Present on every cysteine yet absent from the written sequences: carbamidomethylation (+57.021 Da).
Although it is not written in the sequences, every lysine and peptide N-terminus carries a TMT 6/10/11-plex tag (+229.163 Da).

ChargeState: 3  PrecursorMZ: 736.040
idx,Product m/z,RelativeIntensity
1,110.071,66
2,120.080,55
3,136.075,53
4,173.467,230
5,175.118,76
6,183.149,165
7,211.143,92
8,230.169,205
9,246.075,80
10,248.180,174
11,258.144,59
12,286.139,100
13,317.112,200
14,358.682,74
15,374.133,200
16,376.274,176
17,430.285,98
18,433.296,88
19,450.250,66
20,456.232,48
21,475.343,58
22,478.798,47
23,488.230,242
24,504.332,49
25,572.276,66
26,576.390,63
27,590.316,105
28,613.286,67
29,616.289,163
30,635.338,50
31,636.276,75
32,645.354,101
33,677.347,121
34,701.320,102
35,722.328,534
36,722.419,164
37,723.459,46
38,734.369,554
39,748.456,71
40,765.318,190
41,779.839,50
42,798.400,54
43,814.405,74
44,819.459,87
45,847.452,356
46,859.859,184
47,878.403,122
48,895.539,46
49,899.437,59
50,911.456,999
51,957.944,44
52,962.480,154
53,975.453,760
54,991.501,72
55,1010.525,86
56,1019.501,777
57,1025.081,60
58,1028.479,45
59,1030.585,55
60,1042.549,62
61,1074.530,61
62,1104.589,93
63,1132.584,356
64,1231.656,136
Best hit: TVCSGLN(deam)GLVPLEEM(ox)QGR [confident]
Mods: deamidation on N7 and oxidation on M15 | Elemental formula: C89[13C]4H157N24[15N]O32S2 | Calculated mass: 2205.0972 Da | Bond coverage: 13 of 17 | Source protein: Putative tRNA-binding protein (CTHT_0035530, G0S6Y9) | Taxon: Chaetomium thermophilum | Order not fixed by the main ion series: T1-V2, E14-G17
Marked peaks:
175.118	y1
183.149	int PL-CO
211.143	int PL
230.169	cleaved tag
258.144	int SGL
286.139	int GLN(deam)
430.285	b2
456.232	y8-CH4SO^2+
488.230	y8^2+
572.276	y5-CH4SO
590.316	b3
636.276	y5
677.347	b4
701.320	y6-CH4SO
734.369	b5
765.318	y6
814.405	y7-CH4SO
819.459	a6
847.452	b6
878.403	y7
911.456	y8-CH4SO
962.480	b7
975.453	y8
991.501	a8
1010.525	y9-CH4SO
1019.501	b8
1074.530	y9
1104.589	a9
1132.584	b9
1231.656	b10

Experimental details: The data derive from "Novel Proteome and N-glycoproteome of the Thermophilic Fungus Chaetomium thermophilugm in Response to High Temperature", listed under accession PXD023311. The specimen is from Thermochaetoides thermophila. The proteins were cleaved with trypsin. The peptide ions were fragmented by HCD; the mass spectrometer was Q Exactive Plus.